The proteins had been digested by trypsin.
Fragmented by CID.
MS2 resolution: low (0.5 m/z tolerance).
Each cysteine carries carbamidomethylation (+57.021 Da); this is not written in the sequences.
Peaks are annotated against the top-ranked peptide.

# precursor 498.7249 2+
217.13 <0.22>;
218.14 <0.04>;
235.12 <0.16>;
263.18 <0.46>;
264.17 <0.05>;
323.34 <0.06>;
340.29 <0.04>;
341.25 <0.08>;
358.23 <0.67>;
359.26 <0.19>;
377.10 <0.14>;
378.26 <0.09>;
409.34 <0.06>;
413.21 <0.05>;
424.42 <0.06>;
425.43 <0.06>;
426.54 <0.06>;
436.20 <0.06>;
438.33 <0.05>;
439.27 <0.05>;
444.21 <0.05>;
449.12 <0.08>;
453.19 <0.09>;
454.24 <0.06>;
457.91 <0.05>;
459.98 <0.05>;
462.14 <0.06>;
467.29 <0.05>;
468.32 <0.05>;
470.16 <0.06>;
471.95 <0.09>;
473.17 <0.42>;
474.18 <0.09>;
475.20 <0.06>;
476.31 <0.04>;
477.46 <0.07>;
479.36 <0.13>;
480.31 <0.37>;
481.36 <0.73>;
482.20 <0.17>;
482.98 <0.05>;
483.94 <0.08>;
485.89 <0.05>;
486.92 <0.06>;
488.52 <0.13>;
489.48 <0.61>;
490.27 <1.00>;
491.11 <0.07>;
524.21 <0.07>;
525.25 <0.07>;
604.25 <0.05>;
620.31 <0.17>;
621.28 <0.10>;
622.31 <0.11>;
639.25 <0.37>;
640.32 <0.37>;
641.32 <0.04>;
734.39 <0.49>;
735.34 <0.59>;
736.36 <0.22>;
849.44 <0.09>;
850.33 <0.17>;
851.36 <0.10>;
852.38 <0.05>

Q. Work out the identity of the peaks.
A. 358.23 y3 | 473.17 y4 | 620.31 y5 | 734.39 y6 | 849.44 y7 | 263.18 b2 | 377.10 b3 | 524.21 b4 | 639.25 b5 | 850.33 b7 | 340.29 y3-H2O | 341.25 y3-NH3 | 622.31 b5-NH3 | 235.12 a2 | 489.48 precursor-H2O++ | 359.26 y3 13C | 474.18 y4 13C | 851.36 b7 13C

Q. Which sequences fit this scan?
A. FDNFDPNK [99%]

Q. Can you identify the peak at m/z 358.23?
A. The identity of the m/z 358.23 peak is y3: the last 3 residues (PNK), charge 1+.

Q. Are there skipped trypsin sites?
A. Missed sites: 0.

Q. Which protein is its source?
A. VWFD domain-containing protein (A0A516EZ46), residues 32 to 39.

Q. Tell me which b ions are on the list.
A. b2, b3, b4, b5 and b7.